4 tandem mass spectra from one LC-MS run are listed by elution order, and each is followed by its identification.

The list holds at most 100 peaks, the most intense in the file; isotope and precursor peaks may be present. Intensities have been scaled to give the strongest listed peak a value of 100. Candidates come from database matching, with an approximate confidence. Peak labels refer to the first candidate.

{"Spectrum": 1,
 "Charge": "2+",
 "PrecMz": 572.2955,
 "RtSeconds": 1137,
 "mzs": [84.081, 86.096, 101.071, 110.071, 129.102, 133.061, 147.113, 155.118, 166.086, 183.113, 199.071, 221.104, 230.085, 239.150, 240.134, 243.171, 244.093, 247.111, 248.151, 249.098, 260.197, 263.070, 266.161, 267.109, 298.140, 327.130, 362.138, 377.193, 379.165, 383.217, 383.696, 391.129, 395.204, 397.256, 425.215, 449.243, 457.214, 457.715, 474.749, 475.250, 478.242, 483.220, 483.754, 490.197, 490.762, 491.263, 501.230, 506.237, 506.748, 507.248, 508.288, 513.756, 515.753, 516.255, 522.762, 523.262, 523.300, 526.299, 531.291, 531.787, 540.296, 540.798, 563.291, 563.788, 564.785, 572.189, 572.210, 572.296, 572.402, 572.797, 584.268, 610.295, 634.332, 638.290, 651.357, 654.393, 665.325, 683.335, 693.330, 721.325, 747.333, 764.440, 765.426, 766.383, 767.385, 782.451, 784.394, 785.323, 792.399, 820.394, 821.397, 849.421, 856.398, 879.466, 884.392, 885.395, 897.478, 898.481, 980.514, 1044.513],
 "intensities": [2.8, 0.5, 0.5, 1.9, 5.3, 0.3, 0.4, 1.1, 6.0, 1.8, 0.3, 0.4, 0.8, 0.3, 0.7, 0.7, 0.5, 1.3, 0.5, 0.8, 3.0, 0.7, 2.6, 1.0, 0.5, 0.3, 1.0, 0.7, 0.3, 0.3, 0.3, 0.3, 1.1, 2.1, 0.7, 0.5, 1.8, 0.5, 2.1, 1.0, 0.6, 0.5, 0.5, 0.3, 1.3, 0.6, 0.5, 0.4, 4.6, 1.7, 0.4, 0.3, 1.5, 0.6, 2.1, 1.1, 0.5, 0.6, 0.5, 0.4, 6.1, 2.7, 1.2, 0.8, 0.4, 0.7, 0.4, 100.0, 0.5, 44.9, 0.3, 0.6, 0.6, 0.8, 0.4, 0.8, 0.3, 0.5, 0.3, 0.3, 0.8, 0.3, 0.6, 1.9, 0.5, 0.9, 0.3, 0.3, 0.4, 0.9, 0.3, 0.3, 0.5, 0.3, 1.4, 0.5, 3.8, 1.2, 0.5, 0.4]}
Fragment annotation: 260.197 = y2, 397.256 = y3, 526.299 = y4, 654.393 = y5, 782.451 = y6, 897.478 = y7, 449.243 = y7^2, 1044.513 = y8, 522.762 = y8^2, 247.111 = b2, 362.138 = b3, 490.197 = b4, 747.333 = b6, 884.392 = b7, 506.748 = b8^2, 243.171 = y2-NH3, 508.288 = y4-H2O, 764.440 = y6-H2O, 765.426 = y6-NH3, 383.217 = y6-NH3^2, 879.466 = y7-H2O, 980.514 = y8-CH4SO, 490.762 = y8-CH4SO^2, 513.756 = y8-H2O^2, 183.113 = b2-CH4SO, 298.140 = b3-CH4SO, 683.335 = b6-CH4SO, 820.394 = b7-CH4SO, 856.398 = a7, 540.296 = precursor-CH4SO^2, 563.291 = precursor-H2O^2, 572.296 = precursor^2, 377.193 = int. KEH-H2O, 391.129 = int. M[+15.9949]DQ, 395.204 = int. KEH, 501.230 = int. DQKE, 523.262 = int. QKEH, 523.300 = int. KEHK, 84.081 = imm(K-NH3), 86.096 = imm(L/I), 101.071 = imm(Q), 110.071 = imm(H), 491.263 = y8-CH4SO^2 isotope, 507.248 = b8^2 isotope, 540.798 = precursor-CH4SO^2 isotope, 563.788 = precursor-H2O^2 isotope, 572.797 = precursor^2 isotope, 821.397 = b7-CH4SO isotope, 885.395 = b7 isotope, 898.481 = y7 isotope
Top candidate: VM[+15.9949]DQKEHKL [0.99]
Chemical formula: C48H82N14O16S; Precursor error: +0.9 ppm; Share of listed intensity explained: 82%; Observed mass: 1142.576 Da

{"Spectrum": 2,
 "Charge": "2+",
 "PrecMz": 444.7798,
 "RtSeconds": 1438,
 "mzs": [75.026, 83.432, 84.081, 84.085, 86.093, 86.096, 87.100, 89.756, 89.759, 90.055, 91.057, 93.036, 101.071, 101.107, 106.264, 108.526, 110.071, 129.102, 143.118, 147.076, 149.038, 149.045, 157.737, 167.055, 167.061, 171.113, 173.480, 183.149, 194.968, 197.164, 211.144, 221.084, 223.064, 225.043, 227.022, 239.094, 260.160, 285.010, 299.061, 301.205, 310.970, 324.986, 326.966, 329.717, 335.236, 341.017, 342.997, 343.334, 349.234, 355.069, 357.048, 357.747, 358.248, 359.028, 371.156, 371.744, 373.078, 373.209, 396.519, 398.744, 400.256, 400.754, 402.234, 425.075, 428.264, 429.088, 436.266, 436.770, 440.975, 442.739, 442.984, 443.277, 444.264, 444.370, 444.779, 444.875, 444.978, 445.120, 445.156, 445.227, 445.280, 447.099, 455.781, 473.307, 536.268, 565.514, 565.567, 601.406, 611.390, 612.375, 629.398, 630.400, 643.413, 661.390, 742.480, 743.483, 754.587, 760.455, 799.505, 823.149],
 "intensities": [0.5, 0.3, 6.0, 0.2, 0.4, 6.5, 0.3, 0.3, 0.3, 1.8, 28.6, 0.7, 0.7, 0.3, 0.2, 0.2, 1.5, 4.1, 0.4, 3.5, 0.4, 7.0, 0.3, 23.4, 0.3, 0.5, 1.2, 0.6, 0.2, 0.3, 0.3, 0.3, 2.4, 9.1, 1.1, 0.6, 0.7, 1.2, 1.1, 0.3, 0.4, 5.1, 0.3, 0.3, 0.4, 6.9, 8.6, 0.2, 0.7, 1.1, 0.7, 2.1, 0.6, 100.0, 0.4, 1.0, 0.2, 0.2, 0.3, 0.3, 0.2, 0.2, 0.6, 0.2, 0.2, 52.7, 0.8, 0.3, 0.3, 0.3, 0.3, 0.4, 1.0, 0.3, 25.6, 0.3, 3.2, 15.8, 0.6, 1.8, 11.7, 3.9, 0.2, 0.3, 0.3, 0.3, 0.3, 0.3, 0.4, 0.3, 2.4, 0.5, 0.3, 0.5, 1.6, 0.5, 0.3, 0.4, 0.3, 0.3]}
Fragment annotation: 90.055 = y1, 147.076 = y2, 260.160 = y3, 661.390 = y7, 760.455 = y8, 629.398 = b6, 742.480 = b7, 371.744 = b7^2, 799.505 = b8, 400.256 = b8^2, 211.144 = b2-NH3, 611.390 = b6-H2O, 612.375 = b6-NH3, 101.107 = a1, 601.406 = a6, 436.266 = precursor-NH3^2, 444.779 = precursor^2, 84.081 = imm(K-NH3), 86.096 = imm(L/I), 87.100 = imm(L/I) isotope, 400.754 = b8^2 isotope, 436.770 = precursor-NH3^2 isotope, 630.400 = b6 isotope, 743.483 = b7 isotope
Top candidate: KVKSSVIGA [0.90]
Chemical formula: C39H73N11O12; Precursor error: +1.2 ppm; Share of listed intensity explained: 15%; Observed mass: 887.545 Da

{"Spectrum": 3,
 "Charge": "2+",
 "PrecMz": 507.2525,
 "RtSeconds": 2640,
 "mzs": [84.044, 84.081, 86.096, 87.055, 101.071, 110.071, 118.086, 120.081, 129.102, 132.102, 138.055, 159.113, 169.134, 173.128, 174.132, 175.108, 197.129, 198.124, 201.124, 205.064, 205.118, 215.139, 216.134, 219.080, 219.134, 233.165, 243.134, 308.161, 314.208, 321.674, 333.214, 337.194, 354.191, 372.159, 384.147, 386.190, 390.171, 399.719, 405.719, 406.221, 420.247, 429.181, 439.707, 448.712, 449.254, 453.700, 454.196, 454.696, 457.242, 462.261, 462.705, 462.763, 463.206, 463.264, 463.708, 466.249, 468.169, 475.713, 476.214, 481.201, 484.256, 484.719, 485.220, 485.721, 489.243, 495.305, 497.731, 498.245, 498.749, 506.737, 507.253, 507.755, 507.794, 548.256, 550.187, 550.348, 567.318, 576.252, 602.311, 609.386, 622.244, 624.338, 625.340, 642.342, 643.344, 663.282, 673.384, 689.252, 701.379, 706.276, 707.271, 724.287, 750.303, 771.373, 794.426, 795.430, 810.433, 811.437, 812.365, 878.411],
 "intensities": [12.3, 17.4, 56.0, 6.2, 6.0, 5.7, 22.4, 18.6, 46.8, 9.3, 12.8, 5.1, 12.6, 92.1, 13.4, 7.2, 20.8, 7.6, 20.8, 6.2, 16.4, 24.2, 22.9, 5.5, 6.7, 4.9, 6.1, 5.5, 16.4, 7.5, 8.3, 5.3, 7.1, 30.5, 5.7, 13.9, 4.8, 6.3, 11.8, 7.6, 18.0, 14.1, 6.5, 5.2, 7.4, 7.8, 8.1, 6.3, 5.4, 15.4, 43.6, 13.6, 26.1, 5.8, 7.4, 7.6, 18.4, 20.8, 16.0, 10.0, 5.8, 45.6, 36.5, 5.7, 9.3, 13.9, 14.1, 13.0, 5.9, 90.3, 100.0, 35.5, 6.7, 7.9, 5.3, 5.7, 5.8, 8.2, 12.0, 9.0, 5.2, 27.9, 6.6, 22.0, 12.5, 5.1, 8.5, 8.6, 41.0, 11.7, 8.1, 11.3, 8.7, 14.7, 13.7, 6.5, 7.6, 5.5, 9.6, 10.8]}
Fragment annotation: 118.086 = y1, 205.118 = y2, 333.214 = y3, 420.247 = y4, 567.318 = y5, 624.338 = y6, 771.373 = y7, 386.190 = y7^2, 243.134 = b2, 390.171 = b3, 448.712 = b8^2, 354.191 = y7-CH4SO^2, 372.159 = b3-H2O, 429.181 = b4-H2O, 576.252 = b5-H2O, 663.282 = b6-H2O, 878.411 = b8-H2O, 439.707 = b8-H2O^2, 215.139 = a2, 498.245 = precursor-H2O^2, 507.253 = precursor^2, 84.044 = imm(E-H2O), 84.081 = imm(K-NH3), 86.096 = imm(L/I), 120.081 = imm(F), 498.749 = precursor-H2O^2 isotope, 507.755 = precursor^2 isotope, 625.340 = y6 isotope
Top candidate: ELM[+15.9949]GFSKSV [0.99]
Chemical formula: C44H72N10O15S; Precursor error: +0.5 ppm; Share of listed intensity explained: 33%; Observed mass: 1012.490 Da

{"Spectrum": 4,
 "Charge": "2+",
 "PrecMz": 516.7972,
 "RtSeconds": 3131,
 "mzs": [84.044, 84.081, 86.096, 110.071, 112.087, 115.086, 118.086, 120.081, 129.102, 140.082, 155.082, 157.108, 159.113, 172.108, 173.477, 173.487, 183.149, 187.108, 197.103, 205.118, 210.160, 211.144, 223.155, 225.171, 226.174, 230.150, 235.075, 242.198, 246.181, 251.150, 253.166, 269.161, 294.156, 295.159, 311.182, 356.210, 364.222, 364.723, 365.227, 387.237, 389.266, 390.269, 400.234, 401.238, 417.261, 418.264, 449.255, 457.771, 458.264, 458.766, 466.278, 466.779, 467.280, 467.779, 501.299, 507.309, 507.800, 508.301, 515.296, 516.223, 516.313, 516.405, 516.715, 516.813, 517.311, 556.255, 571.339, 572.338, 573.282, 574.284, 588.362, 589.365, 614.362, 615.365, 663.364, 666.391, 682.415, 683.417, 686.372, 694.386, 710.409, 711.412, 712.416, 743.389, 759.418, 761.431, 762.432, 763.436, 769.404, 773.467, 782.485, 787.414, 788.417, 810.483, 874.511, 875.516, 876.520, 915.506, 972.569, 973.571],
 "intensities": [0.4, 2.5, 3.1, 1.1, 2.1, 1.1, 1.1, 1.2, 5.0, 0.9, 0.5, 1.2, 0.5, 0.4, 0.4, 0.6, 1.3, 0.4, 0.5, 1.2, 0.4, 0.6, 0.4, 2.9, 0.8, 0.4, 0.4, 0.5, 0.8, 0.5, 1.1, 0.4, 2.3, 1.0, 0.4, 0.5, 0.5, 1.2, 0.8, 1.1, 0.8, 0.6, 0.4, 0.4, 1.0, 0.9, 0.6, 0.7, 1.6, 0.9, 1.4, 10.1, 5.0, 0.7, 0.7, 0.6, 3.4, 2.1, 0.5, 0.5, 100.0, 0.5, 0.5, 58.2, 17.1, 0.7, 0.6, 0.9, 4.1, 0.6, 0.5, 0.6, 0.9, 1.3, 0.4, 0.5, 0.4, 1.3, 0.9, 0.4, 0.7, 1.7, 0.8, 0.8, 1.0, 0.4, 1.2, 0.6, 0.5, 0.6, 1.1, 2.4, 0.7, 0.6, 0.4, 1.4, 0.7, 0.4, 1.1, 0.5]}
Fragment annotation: 118.086 = y1, 246.181 = y2, 573.282 = b5, 686.372 = b6, 787.414 = b7, 915.506 = b8, 253.166 = b2-NH3, 556.255 = b5-NH3, 769.404 = b7-H2O, 449.255 = b8-H2O^2, 242.198 = a2, 759.418 = a7, 458.264 = int. DLTK, 84.081 = imm(K-NH3), 86.096 = imm(L/I), 112.087 = imm(R-NH3), 574.284 = b5 isotope, 788.417 = b7 isotope
Top candidate: RLGMDLTKV [0.98]
Chemical formula: C44H81N13O13S; Precursor error: +0.1 ppm; Share of listed intensity explained: 9%; Observed mass: 1031.580 Da

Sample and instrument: Origin (species): Homo sapiens. Recorded for this sample: run type: fraction series; strain: SK-N-MC expressing HLA-A*02:01; material: cells; health: Ewing sarcoma; treatment: interferon gamma; dose: 100 IU/mL; time: 24 h; extract: HLA class I peptides (bb7.2 immunoprecipitation); fraction: 10. Peptides analyzed as is, no protease digest. Precursors were fragmented using HCD; instrument: Orbitrap Fusion.